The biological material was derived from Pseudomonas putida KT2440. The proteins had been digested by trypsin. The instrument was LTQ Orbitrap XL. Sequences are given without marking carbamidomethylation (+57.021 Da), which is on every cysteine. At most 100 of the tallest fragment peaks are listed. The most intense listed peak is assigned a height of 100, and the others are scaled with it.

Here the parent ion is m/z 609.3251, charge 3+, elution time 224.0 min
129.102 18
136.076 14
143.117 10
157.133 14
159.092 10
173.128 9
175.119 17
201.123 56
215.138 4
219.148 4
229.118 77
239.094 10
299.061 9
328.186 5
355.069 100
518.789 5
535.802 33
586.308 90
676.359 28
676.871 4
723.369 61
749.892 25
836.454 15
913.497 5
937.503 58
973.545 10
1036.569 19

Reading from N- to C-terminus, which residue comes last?
That is arginine (R).

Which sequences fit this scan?
IDVFDSLVTLHPWQR, 0.99

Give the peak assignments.
159.09 [imm W]; 175.12 [y1]; 201.12 [a2]; 215.14 [internal TL]; 229.12 [b2]; 328.19 [b3]; 518.79 [y8++]; 586.31 [y4]; 676.36 [y11++]; 723.37 [y5]; 749.89 [y12++]; 836.45 [y6]; 937.50 [y7]; 1036.57 [y8]

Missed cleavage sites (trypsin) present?
There are none.

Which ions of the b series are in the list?
b2 and b3.